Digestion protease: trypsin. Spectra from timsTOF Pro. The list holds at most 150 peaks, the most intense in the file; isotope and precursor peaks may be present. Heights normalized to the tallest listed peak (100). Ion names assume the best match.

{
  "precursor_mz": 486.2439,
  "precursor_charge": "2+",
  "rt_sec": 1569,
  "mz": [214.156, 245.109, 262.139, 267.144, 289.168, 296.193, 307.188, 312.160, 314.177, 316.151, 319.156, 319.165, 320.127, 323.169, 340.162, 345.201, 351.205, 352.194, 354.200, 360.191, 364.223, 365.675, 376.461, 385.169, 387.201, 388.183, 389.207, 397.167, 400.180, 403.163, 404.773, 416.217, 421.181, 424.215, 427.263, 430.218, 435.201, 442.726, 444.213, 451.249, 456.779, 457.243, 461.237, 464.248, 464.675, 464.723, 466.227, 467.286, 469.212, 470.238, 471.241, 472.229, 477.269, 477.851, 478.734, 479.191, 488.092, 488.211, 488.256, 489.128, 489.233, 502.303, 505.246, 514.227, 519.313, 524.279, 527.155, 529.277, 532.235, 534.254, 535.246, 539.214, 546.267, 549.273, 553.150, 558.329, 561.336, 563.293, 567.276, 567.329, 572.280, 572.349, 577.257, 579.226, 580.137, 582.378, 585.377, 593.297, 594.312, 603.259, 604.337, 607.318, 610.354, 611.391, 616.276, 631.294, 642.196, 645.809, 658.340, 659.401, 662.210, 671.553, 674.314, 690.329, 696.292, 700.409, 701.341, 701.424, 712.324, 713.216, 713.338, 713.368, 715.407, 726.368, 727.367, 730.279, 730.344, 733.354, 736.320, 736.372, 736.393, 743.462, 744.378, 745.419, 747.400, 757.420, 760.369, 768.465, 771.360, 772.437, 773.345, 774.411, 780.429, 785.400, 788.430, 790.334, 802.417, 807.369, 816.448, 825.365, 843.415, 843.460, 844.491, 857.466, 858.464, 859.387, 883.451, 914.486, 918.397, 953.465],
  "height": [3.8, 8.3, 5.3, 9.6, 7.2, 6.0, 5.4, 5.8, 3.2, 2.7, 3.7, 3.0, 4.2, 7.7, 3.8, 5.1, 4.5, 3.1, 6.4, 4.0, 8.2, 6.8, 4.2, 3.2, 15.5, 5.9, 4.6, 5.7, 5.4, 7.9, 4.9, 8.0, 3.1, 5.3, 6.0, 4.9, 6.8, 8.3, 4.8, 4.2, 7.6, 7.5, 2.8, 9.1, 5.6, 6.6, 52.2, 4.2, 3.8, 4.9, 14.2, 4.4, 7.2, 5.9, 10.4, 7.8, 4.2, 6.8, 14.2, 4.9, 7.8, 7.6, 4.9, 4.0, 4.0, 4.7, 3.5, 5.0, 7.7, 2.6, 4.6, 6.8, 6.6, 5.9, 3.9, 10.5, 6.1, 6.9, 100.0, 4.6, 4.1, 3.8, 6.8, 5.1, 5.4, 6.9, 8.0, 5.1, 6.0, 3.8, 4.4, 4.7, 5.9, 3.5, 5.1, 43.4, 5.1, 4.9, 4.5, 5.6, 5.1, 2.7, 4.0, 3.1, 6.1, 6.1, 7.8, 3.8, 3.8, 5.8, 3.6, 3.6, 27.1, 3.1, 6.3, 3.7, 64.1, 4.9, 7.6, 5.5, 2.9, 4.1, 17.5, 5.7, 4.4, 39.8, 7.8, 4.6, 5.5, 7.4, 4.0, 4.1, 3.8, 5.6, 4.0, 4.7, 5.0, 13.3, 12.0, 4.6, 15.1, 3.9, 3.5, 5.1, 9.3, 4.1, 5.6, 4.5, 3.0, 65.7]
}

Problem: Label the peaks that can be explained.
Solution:
214.156: a2
245.109: y2-NH3
262.139: y2
319.156: y3
365.675: y6++
387.201: b3-H2O
388.183: b3-NH3
466.227: y4
488.256: b4-H2O
489.233: b4-NH3
549.273: y5-H2O
567.276: y5
712.324: y6-H2O
730.344: y6
807.369: b7-H2O
825.365: b7
843.415: y7

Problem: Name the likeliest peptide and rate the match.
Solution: QLYTFGDK (99%)

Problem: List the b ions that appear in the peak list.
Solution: b7.

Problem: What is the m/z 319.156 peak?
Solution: m/z 319.156 corresponds to y3, i.e. the last 3 residues (GDK), charge 1+.